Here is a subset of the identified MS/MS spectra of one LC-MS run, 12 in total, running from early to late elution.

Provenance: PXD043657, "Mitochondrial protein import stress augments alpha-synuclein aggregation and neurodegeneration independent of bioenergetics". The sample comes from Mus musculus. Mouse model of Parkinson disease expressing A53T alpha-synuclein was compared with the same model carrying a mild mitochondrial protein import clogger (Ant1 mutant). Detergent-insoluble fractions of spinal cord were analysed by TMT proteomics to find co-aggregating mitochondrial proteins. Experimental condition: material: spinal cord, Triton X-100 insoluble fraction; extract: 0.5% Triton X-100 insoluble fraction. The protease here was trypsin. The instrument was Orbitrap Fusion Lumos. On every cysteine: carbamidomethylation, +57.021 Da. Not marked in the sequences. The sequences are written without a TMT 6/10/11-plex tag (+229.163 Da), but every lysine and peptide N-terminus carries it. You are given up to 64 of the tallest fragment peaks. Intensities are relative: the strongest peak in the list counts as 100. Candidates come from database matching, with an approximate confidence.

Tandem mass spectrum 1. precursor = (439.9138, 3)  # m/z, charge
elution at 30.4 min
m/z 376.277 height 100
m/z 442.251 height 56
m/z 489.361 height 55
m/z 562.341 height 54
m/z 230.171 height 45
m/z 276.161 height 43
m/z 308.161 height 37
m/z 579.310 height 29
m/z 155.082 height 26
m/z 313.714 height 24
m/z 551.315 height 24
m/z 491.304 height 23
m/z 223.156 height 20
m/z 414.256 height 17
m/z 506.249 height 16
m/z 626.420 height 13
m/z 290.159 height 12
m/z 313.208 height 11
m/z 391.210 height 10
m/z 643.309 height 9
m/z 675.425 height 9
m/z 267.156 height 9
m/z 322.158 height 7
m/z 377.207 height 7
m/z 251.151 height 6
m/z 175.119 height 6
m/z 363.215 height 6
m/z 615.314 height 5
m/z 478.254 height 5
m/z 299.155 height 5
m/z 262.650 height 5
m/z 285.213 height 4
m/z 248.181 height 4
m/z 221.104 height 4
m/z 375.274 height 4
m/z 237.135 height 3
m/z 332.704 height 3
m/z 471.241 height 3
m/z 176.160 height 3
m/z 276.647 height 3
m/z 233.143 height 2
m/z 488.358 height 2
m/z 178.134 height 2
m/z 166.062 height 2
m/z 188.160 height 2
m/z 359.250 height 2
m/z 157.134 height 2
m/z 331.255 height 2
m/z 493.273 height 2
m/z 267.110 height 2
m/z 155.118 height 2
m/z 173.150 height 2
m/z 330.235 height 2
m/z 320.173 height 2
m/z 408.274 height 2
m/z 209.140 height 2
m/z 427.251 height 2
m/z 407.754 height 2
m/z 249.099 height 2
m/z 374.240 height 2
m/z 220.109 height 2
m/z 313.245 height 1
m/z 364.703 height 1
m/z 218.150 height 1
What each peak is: 376.277 y1 +K, 491.304 y2 +D, 562.341 y3 +A, 675.425 y4 +I, 377.207 b1 +M[+15.9949], 506.249 b2 +E, 643.309 b3 +H, 322.158 b3++, 359.250 y1-NH3, 442.251 b2-CH4SO, 579.310 b3-CH4SO, 478.254 a2, 615.314 a3, 230.171 whole tag
Top hit: M[+15.9949]EHIADK
Match probability: 0.99
Matched intensity: 48% | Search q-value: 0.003 | From protein: ATP-sensitive inward rectifier potassium channel 10 (Kcnj10, Q9JM63) | Species: Mus musculus | Measured neutral mass: 1316.720 Da | Order taken from the database: none

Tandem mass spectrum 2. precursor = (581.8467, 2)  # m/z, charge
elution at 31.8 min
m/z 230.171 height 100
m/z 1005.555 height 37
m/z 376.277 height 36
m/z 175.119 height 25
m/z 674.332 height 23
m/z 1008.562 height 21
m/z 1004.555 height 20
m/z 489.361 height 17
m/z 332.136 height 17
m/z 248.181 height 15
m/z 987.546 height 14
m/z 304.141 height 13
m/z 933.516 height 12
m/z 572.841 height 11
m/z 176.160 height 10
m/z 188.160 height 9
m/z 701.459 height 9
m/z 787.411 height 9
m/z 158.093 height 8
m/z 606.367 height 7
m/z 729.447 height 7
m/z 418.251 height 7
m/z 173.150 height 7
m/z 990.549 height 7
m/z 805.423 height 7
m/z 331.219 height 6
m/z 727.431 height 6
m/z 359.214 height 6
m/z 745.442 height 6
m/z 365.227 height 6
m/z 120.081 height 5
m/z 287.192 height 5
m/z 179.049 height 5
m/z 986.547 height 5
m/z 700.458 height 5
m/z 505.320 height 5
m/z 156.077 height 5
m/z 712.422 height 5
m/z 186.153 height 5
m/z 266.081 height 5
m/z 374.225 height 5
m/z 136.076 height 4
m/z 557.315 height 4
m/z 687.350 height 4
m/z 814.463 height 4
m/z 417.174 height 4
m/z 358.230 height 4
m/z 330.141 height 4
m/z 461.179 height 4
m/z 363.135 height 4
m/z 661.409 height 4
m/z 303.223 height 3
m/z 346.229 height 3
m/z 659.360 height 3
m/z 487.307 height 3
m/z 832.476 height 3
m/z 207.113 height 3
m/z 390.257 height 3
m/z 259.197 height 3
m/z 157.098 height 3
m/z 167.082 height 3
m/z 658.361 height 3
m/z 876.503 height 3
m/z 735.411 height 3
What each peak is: 376.277 y1 +K, 489.361 y2 +I, 661.409 y4 +GD, 876.503 y6 +SQ, 287.192 b1 +G, 374.225 b2 +S, 674.332 b5 +QGD, 787.411 b6 +I, 259.197 a1, 346.229 a2, 572.841 p-H2O++, 230.171 whole tag
Top hit: GSQGDIK
Match probability: 0.95
Matched intensity: 36% | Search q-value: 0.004 | From protein: PDZ and LIM domain protein 5 (Pdlim5, Q8CI51) | Species: Mus musculus | Measured neutral mass: 1161.679 Da | Order taken from the database: G4-D5

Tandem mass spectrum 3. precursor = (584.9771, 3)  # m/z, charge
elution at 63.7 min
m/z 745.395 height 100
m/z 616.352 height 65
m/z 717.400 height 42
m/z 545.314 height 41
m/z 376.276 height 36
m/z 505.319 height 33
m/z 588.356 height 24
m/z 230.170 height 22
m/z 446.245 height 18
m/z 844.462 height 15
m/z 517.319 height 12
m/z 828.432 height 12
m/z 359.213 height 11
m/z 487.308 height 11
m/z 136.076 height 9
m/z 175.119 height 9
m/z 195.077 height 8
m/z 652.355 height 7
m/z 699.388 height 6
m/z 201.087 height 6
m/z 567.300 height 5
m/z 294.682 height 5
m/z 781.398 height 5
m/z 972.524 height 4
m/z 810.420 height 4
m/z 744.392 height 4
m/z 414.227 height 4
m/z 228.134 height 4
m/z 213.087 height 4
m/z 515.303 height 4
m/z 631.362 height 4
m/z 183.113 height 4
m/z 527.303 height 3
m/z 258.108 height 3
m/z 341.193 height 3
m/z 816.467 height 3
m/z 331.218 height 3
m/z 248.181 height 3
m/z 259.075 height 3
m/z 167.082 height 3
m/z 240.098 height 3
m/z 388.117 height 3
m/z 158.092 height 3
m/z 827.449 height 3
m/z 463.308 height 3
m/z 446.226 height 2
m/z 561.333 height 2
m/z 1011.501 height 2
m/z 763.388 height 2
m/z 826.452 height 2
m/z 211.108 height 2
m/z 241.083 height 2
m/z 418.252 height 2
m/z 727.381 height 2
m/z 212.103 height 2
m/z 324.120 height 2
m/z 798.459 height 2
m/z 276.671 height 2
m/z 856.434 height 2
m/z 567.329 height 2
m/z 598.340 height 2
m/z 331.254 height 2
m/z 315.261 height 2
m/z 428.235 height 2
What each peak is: 376.276 y1 +K, 505.319 y2 +E, 652.355 y3 +M[+15.9949], 781.398 y4 +E, 359.213 b1 +E, 446.245 b2 +S, 545.314 b3 +V, 616.352 b4 +A, 745.395 b5 +E, 844.462 b6 +V, 972.524 b7 +Q, 487.308 y2-H2O, 763.388 y4-H2O, 446.226 y5-H2O++, 428.235 b2-H2O, 527.303 b3-H2O, 598.340 b4-H2O, 727.381 b5-H2O, 826.452 b6-H2O, 331.218 a1, 418.252 a2, 517.319 a3, 588.356 a4, 717.400 a5, 816.467 a6, 201.087 int AE, 228.134 int VQ, 240.098 int QE-H2O, 258.108 int QE, 230.170 whole tag
Top hit: ESVAEVQEM[+15.9949]EK
Match probability: 0.99
Matched intensity: 79% | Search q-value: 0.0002 | From protein: IQ motif and SEC7 domain-containing protein 1 (Iqsec1, Q8R0S2) | Species: Mus musculus | Measured neutral mass: 1751.909 Da | Order taken from the database: none

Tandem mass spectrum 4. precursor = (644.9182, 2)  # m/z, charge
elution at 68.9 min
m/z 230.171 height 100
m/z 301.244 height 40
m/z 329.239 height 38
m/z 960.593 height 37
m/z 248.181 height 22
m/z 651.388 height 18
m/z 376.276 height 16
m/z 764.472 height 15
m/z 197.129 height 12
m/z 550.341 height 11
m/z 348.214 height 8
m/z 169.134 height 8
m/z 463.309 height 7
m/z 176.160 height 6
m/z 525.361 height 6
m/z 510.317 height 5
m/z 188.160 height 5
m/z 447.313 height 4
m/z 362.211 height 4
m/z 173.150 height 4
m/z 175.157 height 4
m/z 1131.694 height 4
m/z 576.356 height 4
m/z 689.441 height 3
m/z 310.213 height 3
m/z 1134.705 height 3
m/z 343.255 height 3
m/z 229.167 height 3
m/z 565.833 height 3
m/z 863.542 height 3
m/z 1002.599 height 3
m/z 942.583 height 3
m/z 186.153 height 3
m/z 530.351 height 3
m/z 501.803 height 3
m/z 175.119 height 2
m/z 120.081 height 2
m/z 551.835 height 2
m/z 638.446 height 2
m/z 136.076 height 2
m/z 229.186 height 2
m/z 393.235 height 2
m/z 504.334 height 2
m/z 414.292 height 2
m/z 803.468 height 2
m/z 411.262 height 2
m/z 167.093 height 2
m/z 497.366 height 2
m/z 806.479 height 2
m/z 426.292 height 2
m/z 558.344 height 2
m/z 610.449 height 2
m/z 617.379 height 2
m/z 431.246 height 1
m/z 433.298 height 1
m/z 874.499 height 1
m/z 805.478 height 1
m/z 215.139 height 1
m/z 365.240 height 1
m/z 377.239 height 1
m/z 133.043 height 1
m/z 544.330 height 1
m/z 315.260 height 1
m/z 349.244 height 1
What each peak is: 376.276 y1 +K, 463.309 y2 +S, 550.341 y3 +S, 651.388 y4 +T, 764.472 y5 +I, 863.542 y6 +V, 960.593 y7 +P, 329.239 b1 +V, 426.292 b2 +P, 525.361 b3 +V, 638.446 b4 +I, 942.583 y7-H2O, 301.244 a1, 497.366 a3, 610.449 a4, 169.134 int PV-CO, 197.129 int PV, 215.139 int IT, 310.213 int PVI, 411.262 int PVIT, 230.171 whole tag
Top hit: VPVITSSK
Match probability: 0.99
Matched intensity: 71% | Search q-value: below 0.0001 | From protein: BTB/POZ domain-containing adapter for CUL3-mediated RhoA degradation protein 3 (Kctd10, Q922M3) | Species: Mus musculus | Measured neutral mass: 1287.822 Da | Order taken from the database: none

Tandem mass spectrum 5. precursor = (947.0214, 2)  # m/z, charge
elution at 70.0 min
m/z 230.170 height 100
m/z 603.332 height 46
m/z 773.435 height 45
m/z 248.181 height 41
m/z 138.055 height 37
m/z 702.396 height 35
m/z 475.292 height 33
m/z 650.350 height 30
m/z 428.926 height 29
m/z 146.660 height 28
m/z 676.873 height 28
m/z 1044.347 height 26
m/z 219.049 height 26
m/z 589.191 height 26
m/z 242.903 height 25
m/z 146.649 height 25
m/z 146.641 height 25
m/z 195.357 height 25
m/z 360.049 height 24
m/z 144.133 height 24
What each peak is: 650.350 y4, 603.332 b4, 702.396 b5 +V, 773.435 b6 +A, 230.170 whole tag
Top hit: SGQTVALVGNSGCGK
Match probability: 0.90
Matched intensity: 38% | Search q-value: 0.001 | Measured neutral mass: 1892.028 Da | Order taken from the database: S1-T4, L7-S11, G12-K15

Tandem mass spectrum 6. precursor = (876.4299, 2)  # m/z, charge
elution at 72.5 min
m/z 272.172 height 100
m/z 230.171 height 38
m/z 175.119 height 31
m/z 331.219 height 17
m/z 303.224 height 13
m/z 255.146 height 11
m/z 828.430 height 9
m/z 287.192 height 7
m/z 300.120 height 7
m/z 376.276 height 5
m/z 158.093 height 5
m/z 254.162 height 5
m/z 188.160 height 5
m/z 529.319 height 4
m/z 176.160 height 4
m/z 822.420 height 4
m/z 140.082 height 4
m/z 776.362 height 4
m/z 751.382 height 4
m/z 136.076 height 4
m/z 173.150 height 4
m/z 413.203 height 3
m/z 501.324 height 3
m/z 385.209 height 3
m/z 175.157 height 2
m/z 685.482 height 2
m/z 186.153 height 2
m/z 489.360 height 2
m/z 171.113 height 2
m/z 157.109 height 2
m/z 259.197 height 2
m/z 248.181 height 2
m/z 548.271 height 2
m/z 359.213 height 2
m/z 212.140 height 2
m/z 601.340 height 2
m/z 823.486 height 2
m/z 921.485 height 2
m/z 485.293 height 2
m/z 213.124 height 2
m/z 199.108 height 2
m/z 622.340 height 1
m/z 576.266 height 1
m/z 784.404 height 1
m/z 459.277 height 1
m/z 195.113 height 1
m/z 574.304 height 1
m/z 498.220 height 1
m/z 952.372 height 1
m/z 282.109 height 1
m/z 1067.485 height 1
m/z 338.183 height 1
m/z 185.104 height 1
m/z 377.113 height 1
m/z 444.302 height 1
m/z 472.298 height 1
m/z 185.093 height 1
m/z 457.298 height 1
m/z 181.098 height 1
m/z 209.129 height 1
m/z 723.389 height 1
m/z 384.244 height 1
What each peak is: 175.119 y1 +R, 272.172 y2 +P, 331.219 b1 +T, 529.319 b3 +PT, 828.430 b6 +PSD, 157.109 y1-H2O, 158.093 y1-NH3, 254.162 y2-H2O, 255.146 y2-NH3, 303.224 a1, 501.324 a3, 171.113 int PT-CO, 181.098 int PT-H2O, 185.093 int PS, 199.108 int PT, 282.109 int PSD-H2O, 300.120 int PSD, 377.113 int CTD, 413.203 int PSDL, 498.220 int PTPSD, 576.266 int PSDLY, 136.076 Y immonium, 230.171 whole tag
Top hit: TPTPSDLYCTDPR
Match probability: 0.90
Matched intensity: 75% | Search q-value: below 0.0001 | From protein: Apical junction component 1 homolog (Ajm1, A2AJA9) | Species: Mus musculus | Measured neutral mass: 1750.845 Da | Order taken from the database: P2-T3, P4-D6, L7-D11

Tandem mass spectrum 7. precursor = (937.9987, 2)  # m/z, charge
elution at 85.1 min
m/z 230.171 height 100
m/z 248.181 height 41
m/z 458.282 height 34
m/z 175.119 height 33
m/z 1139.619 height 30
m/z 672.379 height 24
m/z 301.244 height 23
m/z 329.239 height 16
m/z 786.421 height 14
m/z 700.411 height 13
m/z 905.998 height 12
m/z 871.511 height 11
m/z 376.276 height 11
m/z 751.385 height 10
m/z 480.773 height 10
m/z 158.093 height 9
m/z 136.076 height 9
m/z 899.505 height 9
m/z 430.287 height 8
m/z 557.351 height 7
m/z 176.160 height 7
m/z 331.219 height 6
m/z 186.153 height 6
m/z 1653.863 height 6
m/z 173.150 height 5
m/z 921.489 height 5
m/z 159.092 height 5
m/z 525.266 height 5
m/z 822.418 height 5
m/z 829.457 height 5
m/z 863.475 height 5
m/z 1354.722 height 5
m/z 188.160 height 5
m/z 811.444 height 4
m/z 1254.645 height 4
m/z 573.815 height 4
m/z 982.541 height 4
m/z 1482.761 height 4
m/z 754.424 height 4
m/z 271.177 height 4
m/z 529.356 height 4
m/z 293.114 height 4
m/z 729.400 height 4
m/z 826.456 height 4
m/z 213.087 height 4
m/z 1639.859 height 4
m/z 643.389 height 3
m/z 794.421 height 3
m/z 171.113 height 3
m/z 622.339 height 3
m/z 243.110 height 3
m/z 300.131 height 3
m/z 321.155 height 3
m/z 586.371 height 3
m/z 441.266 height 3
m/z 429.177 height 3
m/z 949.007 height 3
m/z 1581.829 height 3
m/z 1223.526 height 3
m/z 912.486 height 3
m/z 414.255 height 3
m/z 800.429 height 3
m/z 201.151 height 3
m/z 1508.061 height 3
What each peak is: 175.119 y1 +R, 586.371 y5, 643.389 y6 +G, 700.411 y7 +G, 829.457 y8 +E, 329.239 b1 +V, 458.282 b2 +E, 557.351 b3 +V, 672.379 b4 +D, 729.400 b5 +G, 786.421 b6 +G, 899.505 b7 +I, 158.093 y1-NH3, 271.177 y2-NH3, 811.444 y8-H2O, 912.486 y9-CH4SO, 1139.619 y12-CH4SO, 1254.645 y13-CH4SO, 1482.761 y15-CH4SO, 982.541 b8-CH4SO, 301.244 a1, 430.287 a2, 871.511 a7, 905.998 p-CH4SO++, 243.110 int GGQ, 300.131 int GGGQ, 230.171 whole tag
Top hit: VEVDGGIM[+15.9949]EGGGQILR
Match probability: 0.99
Matched intensity: 65% | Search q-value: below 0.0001 | From protein: RNA 3'-terminal phosphate cyclase (RtcA, Q9D7H3) | Species: Mus musculus | Measured neutral mass: 1873.983 Da | Order taken from the database: G12-L15

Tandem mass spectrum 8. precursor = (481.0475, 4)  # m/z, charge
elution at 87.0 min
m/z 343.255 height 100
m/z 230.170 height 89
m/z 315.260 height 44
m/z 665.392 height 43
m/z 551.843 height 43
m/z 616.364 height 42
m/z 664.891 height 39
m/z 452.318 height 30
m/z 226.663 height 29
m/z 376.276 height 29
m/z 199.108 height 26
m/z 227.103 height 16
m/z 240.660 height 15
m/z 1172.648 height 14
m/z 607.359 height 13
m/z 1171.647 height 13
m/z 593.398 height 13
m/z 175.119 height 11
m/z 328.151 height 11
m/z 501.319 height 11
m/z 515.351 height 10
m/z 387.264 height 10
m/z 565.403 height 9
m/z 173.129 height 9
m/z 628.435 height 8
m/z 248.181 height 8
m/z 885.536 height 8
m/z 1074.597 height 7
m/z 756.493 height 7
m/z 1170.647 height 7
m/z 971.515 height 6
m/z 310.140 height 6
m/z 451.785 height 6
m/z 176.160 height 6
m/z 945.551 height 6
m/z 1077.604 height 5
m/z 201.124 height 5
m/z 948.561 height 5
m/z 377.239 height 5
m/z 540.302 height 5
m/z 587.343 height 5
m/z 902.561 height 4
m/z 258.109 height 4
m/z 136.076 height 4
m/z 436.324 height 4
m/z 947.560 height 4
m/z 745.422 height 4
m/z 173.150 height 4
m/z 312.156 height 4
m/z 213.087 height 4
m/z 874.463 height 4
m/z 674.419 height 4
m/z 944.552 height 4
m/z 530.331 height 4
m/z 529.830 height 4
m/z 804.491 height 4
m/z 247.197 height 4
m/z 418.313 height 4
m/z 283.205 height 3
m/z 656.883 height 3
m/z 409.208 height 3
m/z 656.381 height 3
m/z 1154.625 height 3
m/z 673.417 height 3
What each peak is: 376.276 y1 +K, 387.264 y4++ +QLR, 902.561 y5 +E, 451.785 y5++, 501.319 y6++ +V, 551.843 y7++ +T, 616.364 y8++ +E, 664.891 y9++ +P, 343.255 b1 +I, 240.660 b2++ +H, 593.398 b3 +L, 515.351 y2-NH3, 628.435 y3-NH3, 756.493 y4-NH3, 885.536 y5-NH3, 607.359 y8-H2O++, 656.381 y9-NH3++, 315.260 a1, 452.318 a2, 565.403 a3, 173.129 int TV-CO, 199.108 int PE-CO, 201.124 int TV, 227.103 int PE, 258.109 int EQ, 310.140 int PET-H2O, 328.151 int PET, 230.170 whole tag, 656.883 y9-NH3++ iso1, 665.392 y9++ iso1
Top hit: IHLPETVEQLRK
Match probability: 0.99
Matched intensity: 77% | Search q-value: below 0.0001 | From protein: Peripheral plasma membrane protein CASK (Cask, O70589) | Species: Mus musculus | Measured neutral mass: 1920.161 Da | Order taken from the database: Q9-R11

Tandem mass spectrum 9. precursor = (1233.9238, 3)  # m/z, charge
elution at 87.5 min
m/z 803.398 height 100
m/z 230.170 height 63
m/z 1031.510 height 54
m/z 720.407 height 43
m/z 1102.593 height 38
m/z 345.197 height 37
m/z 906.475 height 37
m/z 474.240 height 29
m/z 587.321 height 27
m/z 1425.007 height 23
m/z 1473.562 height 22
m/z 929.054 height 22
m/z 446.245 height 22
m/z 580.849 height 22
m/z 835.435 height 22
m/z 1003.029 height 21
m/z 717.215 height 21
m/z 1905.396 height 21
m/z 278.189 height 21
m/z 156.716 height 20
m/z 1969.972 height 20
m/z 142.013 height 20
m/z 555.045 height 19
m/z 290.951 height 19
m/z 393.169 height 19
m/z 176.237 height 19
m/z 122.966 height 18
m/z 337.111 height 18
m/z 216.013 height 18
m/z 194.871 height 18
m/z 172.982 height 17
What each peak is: 720.407 y4, 835.435 y5 +D, 906.475 y6 +A, 1102.593 y8 +PV, 345.197 b1 +D, 474.240 b2 +E, 587.321 b3 +L, 803.398 b5 +TD, 1031.510 b7 +LD, 446.245 a2, 230.170 whole tag
Top hit: DELTDLDQSNVTEETPEGEEHPVADTENK
Match probability: 0.90
Matched intensity: 54% | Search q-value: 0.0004 | Measured neutral mass: 3698.750 Da | Order taken from the database: T4-D5, L6-D7, Q8-H21, P22-V23, T26-K29

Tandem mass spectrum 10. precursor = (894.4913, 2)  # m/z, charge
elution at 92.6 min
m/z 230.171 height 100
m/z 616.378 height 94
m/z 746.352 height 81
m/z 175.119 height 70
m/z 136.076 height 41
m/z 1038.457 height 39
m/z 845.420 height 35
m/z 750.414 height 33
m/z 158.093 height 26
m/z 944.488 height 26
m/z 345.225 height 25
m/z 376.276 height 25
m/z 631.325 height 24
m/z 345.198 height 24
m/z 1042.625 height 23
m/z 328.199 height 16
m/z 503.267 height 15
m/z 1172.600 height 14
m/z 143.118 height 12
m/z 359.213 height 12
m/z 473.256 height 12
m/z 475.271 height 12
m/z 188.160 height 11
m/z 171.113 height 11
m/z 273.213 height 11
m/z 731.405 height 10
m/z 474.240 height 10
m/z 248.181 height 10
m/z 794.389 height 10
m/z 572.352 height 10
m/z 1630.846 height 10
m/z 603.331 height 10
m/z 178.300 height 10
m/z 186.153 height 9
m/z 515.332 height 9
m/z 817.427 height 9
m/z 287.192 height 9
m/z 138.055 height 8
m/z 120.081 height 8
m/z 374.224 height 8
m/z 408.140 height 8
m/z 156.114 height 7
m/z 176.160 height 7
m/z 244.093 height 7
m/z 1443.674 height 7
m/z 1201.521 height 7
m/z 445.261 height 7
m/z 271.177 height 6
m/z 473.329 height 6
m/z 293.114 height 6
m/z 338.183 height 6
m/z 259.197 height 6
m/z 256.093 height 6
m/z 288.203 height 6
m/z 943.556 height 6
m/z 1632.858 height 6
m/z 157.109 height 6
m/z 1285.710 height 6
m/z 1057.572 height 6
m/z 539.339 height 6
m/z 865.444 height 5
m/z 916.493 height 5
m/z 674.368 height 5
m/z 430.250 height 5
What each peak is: 175.119 y1 +R, 288.203 y2 +L, 345.225 y3 +G, 515.332 y5 +GL, 616.378 y6 +T, 731.405 y7 +D, 943.556 y9 +VI, 1042.625 y10 +V, 1285.710 y12 +QD, 287.192 b1 +G, 374.224 b2 +S, 503.267 b3 +E, 631.325 b4 +Q, 746.352 b5 +D, 845.420 b6 +V, 944.488 b7 +V, 1057.572 b8 +I, 1172.600 b9 +D, 157.109 y1-H2O, 158.093 y1-NH3, 271.177 y2-NH3, 328.199 y3-NH3, 259.197 a1, 475.271 a3, 603.331 a4, 817.427 a6, 916.493 a7, 143.118 int GL-CO, 171.113 int GL, 244.093 int QD, 230.171 whole tag
Top hit: GSEQDVVIDTGLGLR
Match probability: 0.99
Matched intensity: 64% | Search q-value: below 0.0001 | From protein: Acyl-coenzyme A thioesterase MBLAC2 (Mblac2, Q8BL86) | Species: Mus musculus | Measured neutral mass: 1786.968 Da | Order taken from the database: G11-L12

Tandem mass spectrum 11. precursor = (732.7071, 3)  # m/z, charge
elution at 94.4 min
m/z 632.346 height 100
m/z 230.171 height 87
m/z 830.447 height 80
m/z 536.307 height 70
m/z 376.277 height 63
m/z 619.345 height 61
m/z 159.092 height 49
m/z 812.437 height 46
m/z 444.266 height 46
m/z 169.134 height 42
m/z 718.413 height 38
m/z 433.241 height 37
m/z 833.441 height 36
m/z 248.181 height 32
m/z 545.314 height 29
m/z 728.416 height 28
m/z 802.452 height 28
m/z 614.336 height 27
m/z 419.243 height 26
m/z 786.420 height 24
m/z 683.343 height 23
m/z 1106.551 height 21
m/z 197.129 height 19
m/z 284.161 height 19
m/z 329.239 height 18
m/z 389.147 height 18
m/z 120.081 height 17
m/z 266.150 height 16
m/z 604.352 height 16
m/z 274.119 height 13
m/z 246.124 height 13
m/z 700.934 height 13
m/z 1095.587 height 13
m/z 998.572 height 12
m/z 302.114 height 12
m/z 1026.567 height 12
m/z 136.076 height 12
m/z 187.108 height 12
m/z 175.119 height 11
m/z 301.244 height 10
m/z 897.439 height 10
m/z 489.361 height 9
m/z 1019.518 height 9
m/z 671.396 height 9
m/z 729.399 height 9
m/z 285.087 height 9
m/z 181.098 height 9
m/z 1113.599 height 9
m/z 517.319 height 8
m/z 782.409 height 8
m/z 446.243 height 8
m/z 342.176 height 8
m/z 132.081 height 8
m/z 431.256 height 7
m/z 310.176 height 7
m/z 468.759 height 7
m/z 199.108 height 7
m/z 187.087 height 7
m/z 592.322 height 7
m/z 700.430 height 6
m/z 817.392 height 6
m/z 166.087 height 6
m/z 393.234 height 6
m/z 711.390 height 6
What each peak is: 376.277 y1 +K, 536.307 y2 +C, 683.343 y3 +M[+15.9949], 342.176 y3++, 782.409 y4 +V, 897.439 y5 +D, 329.239 b1 +V, 444.266 b2 +D, 545.314 b3 +T, 632.346 b4 +S, 729.399 b5 +P, 830.447 b6 +T, 1026.567 b8 +PV, 1113.599 b9 +S, 619.345 y3-CH4SO, 310.176 y3-CH4SO++, 718.413 y4-CH4SO, 833.441 y5-CH4SO, 1019.518 y6-CH4SO, 1106.551 y7-CH4SO, 614.336 b4-H2O, 711.390 b5-H2O, 812.437 b6-H2O, 1095.587 b9-H2O, 301.244 a1, 517.319 a3, 604.352 a4, 802.452 a6, 998.572 a8, 169.134 int PV-CO, 181.098 int PT-H2O, 187.108 int VS, 197.129 int PV, 199.108 int PT, 246.124 int SW-CO, 266.150 int PVS-H2O, 274.119 int SW, 284.161 int PVS, 302.114 int WD, 389.147 int SWD, 159.092 W immonium, 230.171 whole tag
Top hit: VDTSPTPVSWDVM[+15.9949]CK
Match probability: 0.99
Matched intensity: 79% | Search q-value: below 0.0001 | Measured neutral mass: 2195.099 Da | Order taken from the database: P7-V8

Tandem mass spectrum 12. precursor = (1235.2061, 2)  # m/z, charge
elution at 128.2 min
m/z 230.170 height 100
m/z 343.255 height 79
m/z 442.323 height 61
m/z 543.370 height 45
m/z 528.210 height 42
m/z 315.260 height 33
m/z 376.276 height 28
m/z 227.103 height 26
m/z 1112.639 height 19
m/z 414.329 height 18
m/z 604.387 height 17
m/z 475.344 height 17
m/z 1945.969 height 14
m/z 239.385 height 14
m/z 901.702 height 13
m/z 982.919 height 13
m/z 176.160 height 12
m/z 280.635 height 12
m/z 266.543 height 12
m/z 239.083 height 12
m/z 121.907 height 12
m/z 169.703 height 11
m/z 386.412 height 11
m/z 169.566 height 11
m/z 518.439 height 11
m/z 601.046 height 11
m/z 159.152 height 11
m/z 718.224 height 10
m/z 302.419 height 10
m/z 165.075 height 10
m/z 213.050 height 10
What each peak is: 376.276 y1 +K, 475.344 y2 +V, 604.387 y3 +E, 343.255 b1 +L, 442.323 b2 +V, 543.370 b3 +T, 1112.639 b8, 315.260 a1, 414.329 a2, 227.103 int PE, 528.210 int PEWD, 230.170 whole tag
Top hit: LVTPTEELPEWDIIEVK
Match probability: 0.90
Matched intensity: 69% | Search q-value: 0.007 | From protein: WD repeat-containing protein 41 (Wdr41, Q3UDP0) | Species: Mus musculus | Measured neutral mass: 2468.398 Da | Order taken from the database: P4-L8, P9-I14